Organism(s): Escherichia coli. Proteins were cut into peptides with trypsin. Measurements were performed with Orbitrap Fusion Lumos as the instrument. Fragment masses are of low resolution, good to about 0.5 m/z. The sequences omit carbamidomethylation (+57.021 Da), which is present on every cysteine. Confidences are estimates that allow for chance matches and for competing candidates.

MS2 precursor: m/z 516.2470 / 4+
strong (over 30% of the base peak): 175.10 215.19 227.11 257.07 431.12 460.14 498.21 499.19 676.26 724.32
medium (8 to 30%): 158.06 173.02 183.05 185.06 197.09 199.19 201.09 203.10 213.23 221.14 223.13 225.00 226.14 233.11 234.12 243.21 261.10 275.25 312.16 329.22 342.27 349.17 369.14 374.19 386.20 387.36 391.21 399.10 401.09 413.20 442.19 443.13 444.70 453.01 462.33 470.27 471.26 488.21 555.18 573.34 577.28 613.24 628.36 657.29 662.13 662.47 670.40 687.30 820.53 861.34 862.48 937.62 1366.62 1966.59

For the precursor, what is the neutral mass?
It is 2060.959 Da, since (m/z − 1.00728) × 4 gives that value.

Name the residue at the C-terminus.
Arginine, symbol R.

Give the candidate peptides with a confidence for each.
DSMRGDTPEVLHFDISSR, almost certain, 99%

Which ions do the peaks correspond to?
| m/z | ion |
|---|---|
| 349.17 | y(3) |
| 462.33 | y(4) |
| 577.28 | y(5) |
| 724.32 | y(6) |
| 861.34 | y(7) |
| 488.21 | y(8)²⁺ |
| 203.10 | b(2) |
| 662.13 | b(6) |
| 158.06 | y(1)-NH3 |
| 185.06 | b(2)-H2O |
| 175.10 | y(1) or a(2) |
| 431.12 | b(8)²⁺ or y(7)²⁺ |

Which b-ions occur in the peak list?
b2 and b6.

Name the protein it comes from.
Anti-sigma-E factor RseA (rseA, P0AFX7), residues 41 to 58.

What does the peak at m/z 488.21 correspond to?
At m/z 488.21 the ion is y(8)²⁺, which denotes the last 8 residues (LHFDISSR), charge 2+.